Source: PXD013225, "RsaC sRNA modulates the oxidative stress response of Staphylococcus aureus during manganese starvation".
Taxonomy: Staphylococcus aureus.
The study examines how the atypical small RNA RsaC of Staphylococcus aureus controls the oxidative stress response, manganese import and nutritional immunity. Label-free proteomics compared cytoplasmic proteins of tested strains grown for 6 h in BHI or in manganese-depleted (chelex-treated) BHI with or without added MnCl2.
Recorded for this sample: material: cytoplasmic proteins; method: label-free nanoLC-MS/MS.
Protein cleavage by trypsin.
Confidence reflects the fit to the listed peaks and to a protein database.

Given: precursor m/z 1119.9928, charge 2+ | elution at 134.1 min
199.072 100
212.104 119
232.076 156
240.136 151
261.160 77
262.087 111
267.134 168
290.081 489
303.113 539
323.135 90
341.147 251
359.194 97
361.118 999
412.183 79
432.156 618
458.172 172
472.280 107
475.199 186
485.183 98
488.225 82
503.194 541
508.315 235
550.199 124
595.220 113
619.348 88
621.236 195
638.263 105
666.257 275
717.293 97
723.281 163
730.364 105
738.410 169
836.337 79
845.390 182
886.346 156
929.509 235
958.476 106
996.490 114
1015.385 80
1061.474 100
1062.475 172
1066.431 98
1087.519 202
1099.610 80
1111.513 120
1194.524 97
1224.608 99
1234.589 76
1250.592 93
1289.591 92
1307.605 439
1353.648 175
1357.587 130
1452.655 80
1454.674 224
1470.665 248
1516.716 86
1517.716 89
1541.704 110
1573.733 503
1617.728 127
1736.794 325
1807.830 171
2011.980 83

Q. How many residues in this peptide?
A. It contains 19 residues.

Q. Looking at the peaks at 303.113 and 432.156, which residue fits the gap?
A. Delta = 129.043; match: glutamate (E) (residue mass 129.043).

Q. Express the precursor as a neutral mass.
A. The value is 2237.971 Da, the product of (m/z − 1.00728) and 2.

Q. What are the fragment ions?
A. y2 = 267.134, y4 = 508.315, y6 = 738.410, y8 = 996.490, y9 = 1111.513, y10 = 1224.608, y11 = 1353.648, y12 = 1516.716, y13 = 1573.733, y14 = 1736.794, y15 = 1807.830, b3 = 303.113, b4 = 432.156, b5 = 503.194, b6 = 666.257, b7 = 723.281, b8 = 886.346, b9 = 1015.385, y5-18 = 619.348, b5-18 = 485.183, a5 = 475.199, a6 = 638.263, TEK internal = 359.194, AC[+57.0215]E internal = 361.118, TEKI internal = 472.280, y12 iso1 = 1517.716

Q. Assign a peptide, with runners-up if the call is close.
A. AAC[+57.0215]EAYGYELDEETEKIFT
Match probability: 0.99

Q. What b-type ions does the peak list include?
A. b3, b4, b5, b6, b7, b8 and b9.